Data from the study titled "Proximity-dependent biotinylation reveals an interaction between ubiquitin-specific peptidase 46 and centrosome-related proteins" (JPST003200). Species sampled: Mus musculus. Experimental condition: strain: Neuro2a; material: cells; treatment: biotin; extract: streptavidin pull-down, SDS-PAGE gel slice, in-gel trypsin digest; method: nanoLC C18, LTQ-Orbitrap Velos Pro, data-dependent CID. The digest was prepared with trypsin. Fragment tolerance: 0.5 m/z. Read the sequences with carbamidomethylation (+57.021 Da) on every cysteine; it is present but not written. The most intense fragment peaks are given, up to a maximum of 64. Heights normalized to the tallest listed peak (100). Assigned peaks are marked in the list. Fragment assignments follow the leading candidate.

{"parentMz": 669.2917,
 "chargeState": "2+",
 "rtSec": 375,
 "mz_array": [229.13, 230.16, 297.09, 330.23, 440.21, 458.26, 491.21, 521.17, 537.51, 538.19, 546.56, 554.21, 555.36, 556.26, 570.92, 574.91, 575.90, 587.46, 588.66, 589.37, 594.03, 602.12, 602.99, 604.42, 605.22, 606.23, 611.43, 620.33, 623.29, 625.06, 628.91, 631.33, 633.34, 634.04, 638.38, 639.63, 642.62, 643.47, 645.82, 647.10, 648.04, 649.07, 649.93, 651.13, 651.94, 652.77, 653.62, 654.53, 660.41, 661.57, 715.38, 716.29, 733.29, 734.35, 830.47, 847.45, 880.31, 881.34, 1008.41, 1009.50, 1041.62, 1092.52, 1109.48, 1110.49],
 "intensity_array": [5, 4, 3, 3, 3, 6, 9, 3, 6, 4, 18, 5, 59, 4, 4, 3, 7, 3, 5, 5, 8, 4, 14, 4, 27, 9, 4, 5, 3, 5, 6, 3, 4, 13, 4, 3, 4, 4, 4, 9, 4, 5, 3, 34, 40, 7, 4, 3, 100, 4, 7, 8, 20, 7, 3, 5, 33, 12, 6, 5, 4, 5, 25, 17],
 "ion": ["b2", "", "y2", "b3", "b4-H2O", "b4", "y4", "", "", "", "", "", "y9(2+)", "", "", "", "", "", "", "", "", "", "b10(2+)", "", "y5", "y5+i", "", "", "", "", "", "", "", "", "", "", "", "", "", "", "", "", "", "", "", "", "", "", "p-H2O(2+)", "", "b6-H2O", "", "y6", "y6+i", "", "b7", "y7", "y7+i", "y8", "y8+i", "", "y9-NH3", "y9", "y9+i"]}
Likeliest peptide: VETQFQNGHYD - 99%
Mods: none
Formula: C58H80N16O21
Source protein: Acetyl-CoA carboxylase 1 (Acaca, Q5SWU9)
Observed mass: 1336.569 Da
Residues whose order the peaks leave open: V1-E2, G8-H9